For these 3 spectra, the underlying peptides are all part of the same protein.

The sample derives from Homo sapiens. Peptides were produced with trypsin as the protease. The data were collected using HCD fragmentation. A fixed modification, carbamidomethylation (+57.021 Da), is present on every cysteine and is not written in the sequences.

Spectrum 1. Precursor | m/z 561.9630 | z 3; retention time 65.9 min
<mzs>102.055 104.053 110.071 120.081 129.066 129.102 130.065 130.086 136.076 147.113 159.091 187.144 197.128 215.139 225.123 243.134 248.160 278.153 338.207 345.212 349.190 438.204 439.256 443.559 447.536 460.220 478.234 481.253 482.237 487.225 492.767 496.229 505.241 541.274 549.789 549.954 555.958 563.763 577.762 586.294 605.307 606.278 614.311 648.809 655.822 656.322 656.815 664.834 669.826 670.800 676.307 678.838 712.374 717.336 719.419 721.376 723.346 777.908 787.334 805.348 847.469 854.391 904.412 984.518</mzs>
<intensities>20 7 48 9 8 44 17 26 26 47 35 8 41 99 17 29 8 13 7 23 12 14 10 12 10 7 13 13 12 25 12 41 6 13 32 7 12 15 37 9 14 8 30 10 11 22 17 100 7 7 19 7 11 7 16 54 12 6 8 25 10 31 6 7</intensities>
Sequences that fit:
- ELLTENHQLKEAMK | almost certain
Annotated peaks: 147.113: y1, 278.153: y2, 349.190: y3, 478.234: y4, 847.469: y7, 492.767: y8(2+), 549.789: y9(2+), 614.311: y10(2+), 664.834: y11(2+), 443.559: y11(3+), 721.376: y12(2+), 481.253: y12(3+), 243.134: b2, 129.102: y1-H2O, 130.086: y1-NH3, 460.220: y4-H2O, 541.274: y9-NH3(2+), 605.307: y10-H2O(2+), 655.822: y11-H2O(2+), 656.322: y11-NH3(2+), 712.374: y12-H2O(2+), 225.123: b2-H2O, 338.207: b3-H2O, 439.256: b4-H2O, 102.055: a1, 215.139: a2, 555.958: precursor-H2O(3+), 104.053: Imm-M, 110.071: Imm-H

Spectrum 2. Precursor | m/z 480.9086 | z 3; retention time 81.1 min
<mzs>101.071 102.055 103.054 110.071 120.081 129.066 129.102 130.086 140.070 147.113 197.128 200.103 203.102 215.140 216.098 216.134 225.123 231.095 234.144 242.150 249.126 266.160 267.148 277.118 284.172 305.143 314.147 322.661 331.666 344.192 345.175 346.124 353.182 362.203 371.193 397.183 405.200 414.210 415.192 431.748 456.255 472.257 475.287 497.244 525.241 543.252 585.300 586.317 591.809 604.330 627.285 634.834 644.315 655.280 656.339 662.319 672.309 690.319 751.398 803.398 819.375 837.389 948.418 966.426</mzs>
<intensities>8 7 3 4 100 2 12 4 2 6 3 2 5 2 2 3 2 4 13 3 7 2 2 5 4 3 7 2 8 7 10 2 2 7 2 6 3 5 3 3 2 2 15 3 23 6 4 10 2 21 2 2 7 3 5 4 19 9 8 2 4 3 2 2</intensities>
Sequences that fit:
- EERQFFEIQSK | almost certain
Annotated peaks: 147.113: y1, 234.144: y2, 362.203: y3, 475.287: y4, 604.330: y5, 751.398: y6, 656.339: y10(2+), 415.192: b3, 543.252: b4, 690.319: b5, 837.389: b6, 966.426: b7, 129.102: y1-H2O, 130.086: y1-NH3, 216.134: y2-H2O, 344.192: y3-H2O, 345.175: y3-NH3, 586.317: y5-H2O, 397.183: b3-H2O, 525.241: b4-H2O, 672.309: b5-H2O, 819.375: b6-H2O, 948.418: b7-H2O, 102.055: a1, 231.095: a2, 216.098: internal-QS, 242.150: internal-IQ, 277.118: internal-FE, 353.182: internal-EIQ-H2O, 371.193: internal-EIQ, 414.210: internal-ERQ, 101.071: Imm-Q, 120.081: Imm-F

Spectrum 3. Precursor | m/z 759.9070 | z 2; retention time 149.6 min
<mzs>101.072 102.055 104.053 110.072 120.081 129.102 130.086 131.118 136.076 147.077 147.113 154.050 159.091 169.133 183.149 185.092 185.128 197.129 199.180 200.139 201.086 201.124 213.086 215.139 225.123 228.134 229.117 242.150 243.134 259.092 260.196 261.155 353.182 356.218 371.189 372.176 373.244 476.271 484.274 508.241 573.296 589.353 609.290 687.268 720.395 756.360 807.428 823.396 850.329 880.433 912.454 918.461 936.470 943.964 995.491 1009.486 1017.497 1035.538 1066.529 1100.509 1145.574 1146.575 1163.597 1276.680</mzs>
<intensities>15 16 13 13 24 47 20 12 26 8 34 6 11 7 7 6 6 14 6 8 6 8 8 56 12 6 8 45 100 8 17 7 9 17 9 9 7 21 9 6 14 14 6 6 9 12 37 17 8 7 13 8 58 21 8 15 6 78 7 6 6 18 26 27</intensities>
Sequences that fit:
- LELQVESMLSEIK | almost certain
Annotated peaks: 147.113: y1, 260.196: y2, 476.271: y4, 589.353: y5, 720.395: y6, 807.428: y7, 936.470: y8, 1035.538: y9, 1163.597: y10, 1276.680: y11, 243.134: b2, 356.218: b3, 484.274: b4, 129.102: y1-H2O, 130.086: y1-NH3, 918.461: y8-H2O, 1146.575: y10-NH3, 573.296: y10-H2O(2+), 225.123: b2-H2O, 912.454: b8-H2O, 215.139: a2, 200.139: internal-QV-CO, 201.124: internal-LS, 228.134: internal-QV, 229.117: internal-VE, 242.150: internal-LQ, 353.182: internal-ELQ-H2O, 371.189: internal-ELQ, 101.072: Imm-Q, 102.055: Imm-E, 104.053: Imm-M

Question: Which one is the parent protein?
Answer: Optineurin (OPTN, Q96CV9).

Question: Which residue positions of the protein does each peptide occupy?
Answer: ELLTENHQLKEAMK (46-59), EERQFFEIQSK (81-91), LELQVESMLSEIK (361-373).

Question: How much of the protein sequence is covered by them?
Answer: Together they cover 38 out of 577 residues (7%).